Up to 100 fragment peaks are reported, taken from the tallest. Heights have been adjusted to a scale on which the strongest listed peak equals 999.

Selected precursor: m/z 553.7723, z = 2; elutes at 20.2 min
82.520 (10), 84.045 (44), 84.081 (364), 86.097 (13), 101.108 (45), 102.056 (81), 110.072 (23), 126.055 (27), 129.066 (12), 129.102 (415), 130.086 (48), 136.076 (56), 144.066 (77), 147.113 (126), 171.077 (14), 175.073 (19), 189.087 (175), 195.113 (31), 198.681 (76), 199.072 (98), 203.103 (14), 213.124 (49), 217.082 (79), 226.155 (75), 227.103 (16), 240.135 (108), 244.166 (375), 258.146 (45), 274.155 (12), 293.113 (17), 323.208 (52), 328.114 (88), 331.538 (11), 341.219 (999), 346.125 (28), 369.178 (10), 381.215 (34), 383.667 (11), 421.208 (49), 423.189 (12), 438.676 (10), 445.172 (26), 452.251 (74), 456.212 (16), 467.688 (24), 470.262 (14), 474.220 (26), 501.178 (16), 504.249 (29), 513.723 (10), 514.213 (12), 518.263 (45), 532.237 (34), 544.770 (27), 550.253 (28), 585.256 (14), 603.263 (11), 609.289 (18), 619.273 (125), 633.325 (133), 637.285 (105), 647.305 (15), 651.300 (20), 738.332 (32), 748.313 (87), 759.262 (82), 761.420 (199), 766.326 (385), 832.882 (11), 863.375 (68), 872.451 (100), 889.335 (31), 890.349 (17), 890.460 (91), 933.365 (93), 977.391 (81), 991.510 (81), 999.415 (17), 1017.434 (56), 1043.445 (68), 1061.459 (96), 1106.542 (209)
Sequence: DTEKYEPPK
Certainty: 0.99
Modifications: none; Theoretical neutral mass: 1105.5292 Da; Mass error: +0.8 ppm; Bonds covered: 8 of 8; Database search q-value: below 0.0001; Protein match: Translation initiation factor IF-2 (infB, A0AAE6IRQ9)
Explained peaks: 341.219 y3, 129.102 y1-H2O, 766.326 b6, 244.166 y2, 84.081 Imm-K-NH3, 1106.542 precursor, 761.420 y6, 189.087 a2, 633.325 y5, 147.113 y1, 619.273 b5-H2O, 240.135 int EK-H2O, 637.285 b5, 872.451 y7-H2O, 199.072 b2-H2O, 890.460 y7, 328.114 b3-H2O, 748.313 b6-H2O, 991.510 y8, 102.056 Imm-E, 217.082 b2, 226.155 y2-H2O, 452.251 y4-H2O, 863.375 b7, 136.076 Imm-Y, 323.208 y3-H2O, 421.208 int EKY, 130.086 y1-NH3, 258.146 int EK, 518.263 int KYEP, 101.108 Imm-K, 84.045 Imm-E-H2O, 381.215 y6++, 738.332 a6, 195.113 int PP, 550.253 int EKYE, 346.125 b3, 544.770 precursor-H2O++, 474.220 b4, 609.289 a5, 293.113 int YE, 227.103 int EP, 456.212 b4-H2O, 470.262 y4, 423.189 b7-H2O++, 383.667 b6++

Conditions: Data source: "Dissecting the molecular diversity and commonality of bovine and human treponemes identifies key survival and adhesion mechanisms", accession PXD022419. Recorded for this sample: organism: Treponema phagedenis; material: cell pellet. Protease used: trypsin. Source instrument: Q Exactive.